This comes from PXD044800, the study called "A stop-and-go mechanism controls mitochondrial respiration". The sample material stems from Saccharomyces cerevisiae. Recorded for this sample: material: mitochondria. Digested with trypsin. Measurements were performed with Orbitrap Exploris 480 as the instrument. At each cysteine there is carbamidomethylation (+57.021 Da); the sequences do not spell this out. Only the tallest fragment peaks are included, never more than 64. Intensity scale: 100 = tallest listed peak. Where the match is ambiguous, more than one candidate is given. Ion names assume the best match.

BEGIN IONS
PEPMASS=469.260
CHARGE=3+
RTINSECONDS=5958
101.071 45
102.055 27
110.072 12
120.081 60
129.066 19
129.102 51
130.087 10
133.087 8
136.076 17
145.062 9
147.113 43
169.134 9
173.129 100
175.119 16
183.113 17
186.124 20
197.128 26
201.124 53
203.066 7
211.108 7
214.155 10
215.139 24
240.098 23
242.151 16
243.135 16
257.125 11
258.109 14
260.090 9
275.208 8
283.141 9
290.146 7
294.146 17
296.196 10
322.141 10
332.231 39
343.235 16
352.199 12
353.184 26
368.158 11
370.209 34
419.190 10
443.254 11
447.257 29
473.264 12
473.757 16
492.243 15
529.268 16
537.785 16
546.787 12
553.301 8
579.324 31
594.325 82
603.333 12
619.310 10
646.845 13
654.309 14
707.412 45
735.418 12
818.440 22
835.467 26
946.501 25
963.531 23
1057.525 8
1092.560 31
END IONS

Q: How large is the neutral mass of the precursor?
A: Subtract 1.00728 from the m/z and multiply the result by 3: 1404.758 Da.

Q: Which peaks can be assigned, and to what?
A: 101.07 Imm-Q, 102.06 Imm-E, 120.08 Imm-F, 129.10 y1-H2O, 130.09 y1-NH3, 147.11 y1, 173.13 a2, 183.11 b2-H2O, 186.12 internal-GK, 201.12 b2, 214.16 internal-QL-CO, 215.14 internal-LE-CO, 240.10 internal-EQ-H2O, 242.15 internal-QL, 243.14 internal-LE, 257.13 internal-QQ, 258.11 internal-EQ, 275.21 y2, 296.20 b3-H2O, 332.23 y3, 370.21 internal-QQL, 443.25 b4, 447.26 y4, 473.26 y8-H2O(2+), 473.76 y8-NH3(2+), 537.79 y9-H2O(2+), 546.79 y9(2+), 553.30 b5-H2O, 594.33 y5, 603.33 y10(2+), 646.85 y11(2+), 707.41 y6, 818.44 y7-NH3, 835.47 y7, 946.50 y8-NH3, 963.53 y8, 1057.53 b9-NH3, 1092.56 y9

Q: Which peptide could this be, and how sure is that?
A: LSLEQQLFDGKK
Assignment confidence: almost certain

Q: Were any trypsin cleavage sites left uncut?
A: 1, namely after K11.

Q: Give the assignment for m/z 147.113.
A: The peak at m/z 147.113 is the ion y1, which here means the last residue (K), charge 1+.

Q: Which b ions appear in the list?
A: b2 and b4.

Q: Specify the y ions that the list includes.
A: y1, y2, y3, y4, y5, y6, y7, y8, y9, y10 and y11.